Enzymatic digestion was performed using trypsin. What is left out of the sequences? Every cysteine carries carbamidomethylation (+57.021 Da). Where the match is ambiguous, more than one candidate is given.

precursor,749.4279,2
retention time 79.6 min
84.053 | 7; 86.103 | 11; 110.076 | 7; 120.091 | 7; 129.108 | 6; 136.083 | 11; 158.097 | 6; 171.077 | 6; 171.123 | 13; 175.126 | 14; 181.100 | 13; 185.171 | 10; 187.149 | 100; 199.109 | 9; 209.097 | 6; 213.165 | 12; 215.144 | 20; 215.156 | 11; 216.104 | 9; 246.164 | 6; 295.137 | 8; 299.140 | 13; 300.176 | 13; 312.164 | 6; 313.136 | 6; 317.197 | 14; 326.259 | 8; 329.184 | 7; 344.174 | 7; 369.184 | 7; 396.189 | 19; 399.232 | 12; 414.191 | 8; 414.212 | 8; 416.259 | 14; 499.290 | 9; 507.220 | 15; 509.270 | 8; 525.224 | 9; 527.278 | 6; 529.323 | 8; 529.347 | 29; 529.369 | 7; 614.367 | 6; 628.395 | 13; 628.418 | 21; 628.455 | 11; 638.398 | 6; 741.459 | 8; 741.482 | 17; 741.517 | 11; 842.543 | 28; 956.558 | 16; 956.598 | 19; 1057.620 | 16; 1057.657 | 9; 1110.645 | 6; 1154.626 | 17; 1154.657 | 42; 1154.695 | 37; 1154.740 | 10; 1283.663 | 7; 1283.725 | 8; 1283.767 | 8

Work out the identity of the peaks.
246.164 is y2 +AR, 317.197 is y3 +A, 416.259 is y4 +V, 529.347 is y5 +L, 628.418 is y6 +V, 741.482 is y7 +L, 842.543 is y8 +T, 956.598 is y9 +N, 1057.620 is y10 +T, 529.323 is y10++, 1154.695 is y11 +P, 1283.725 is y12 +E, 215.144 is b2 +TI, 344.174 is b3 +E, 158.097 is y1-NH3, 300.176 is y3-NH3, 399.232 is y4-NH3, 187.149 is a2, 181.100 is internal PT-H2O, 199.109 is internal PT, 213.165 is internal LV, 329.184 is internal NTL, 527.278 is internal PTNTL

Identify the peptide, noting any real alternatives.
TIEPTNTLVLVAAR (prob. 99%)

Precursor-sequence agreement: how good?
The error is -10.0 ppm, given a calculated m/z of 749.4354.

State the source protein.
Pantothenate synthetase (panC, A0A518YH02, Helicobacter pylori), residues 251 to 264.

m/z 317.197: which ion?
Ion y3 is the peak at m/z 317.197: the last 3 residues (AAR), charge 1+.